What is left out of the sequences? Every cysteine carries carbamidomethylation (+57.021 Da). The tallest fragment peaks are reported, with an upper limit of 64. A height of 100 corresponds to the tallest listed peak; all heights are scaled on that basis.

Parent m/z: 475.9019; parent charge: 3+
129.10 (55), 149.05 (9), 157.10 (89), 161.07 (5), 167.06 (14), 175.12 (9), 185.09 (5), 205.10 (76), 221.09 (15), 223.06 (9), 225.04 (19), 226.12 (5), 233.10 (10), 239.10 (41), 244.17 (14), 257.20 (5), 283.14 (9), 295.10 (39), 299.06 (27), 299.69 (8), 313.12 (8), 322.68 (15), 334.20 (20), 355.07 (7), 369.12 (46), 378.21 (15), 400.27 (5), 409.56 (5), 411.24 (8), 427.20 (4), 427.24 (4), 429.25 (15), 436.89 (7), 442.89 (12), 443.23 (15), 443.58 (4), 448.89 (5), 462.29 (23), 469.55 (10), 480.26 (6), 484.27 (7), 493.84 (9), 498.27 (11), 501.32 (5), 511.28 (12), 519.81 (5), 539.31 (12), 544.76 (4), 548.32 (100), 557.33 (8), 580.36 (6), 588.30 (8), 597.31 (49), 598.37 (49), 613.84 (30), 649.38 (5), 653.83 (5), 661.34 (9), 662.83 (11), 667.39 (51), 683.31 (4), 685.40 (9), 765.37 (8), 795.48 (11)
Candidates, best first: {"TMGDKKS[Phospho]PTRPK": 0.99}
Monoisotopic mass: 1424.6847 Da | Error: -0.6 ppm | Cleavages seen: 8 of 11 | Neutral mass: 1424.684 Da
Interpreted peaks:
129.10 55 y1-H2O
149.05 9 none
157.10 89 none
161.07 5 none
167.06 14 none
175.12 9 none
185.09 5 none
205.10 76 a2
221.09 15 none
223.06 9 none
225.04 19 none
226.12 5 none
233.10 10 b2
239.10 41 none
244.17 14 y2
257.20 5 KK internal
283.14 9 none
295.10 39 none
299.06 27 none
299.69 8 y5^2
313.12 8 none
322.68 15 none
334.20 20 y6-H3PO4^2
355.07 7 none
369.12 46 none
378.21 15 none
400.27 5 y3
409.56 5 none
411.24 8 none
427.20 4 none
427.24 4 none
429.25 15 GDKK internal
436.89 7 none
442.89 12 none
443.23 15 none
443.58 4 none
448.89 5 none
462.29 23 y8-H3PO4^2
469.55 10 none
480.26 6 none
484.27 7 none
493.84 9 none
498.27 11 none
501.32 5 y4
511.28 12 y8^2
519.81 5 y9-H3PO4^2
539.31 12 none
544.76 4 none
548.32 100 y10-H3PO4^2
557.33 8 none
580.36 6 y5-H2O
588.30 8 y10-H2O^2
597.31 49 y10^2
598.37 49 y5
613.84 30 y11-H3PO4^2
649.38 5 none
653.83 5 y11-H2O^2
661.34 9 b6
662.83 11 y11^2
667.39 51 y6-H3PO4
683.31 4 none
685.40 9 none
765.37 8 y6
795.48 11 y7-H3PO4

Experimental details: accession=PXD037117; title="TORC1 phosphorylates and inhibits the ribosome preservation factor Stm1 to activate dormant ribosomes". The study's record names Saccharomyces cerevisiae and Homo sapiens. The sample: extract: phosphopeptides (Fe(III)-IMAC enrichment). Analysis was carried out on Orbitrap Fusion Lumos.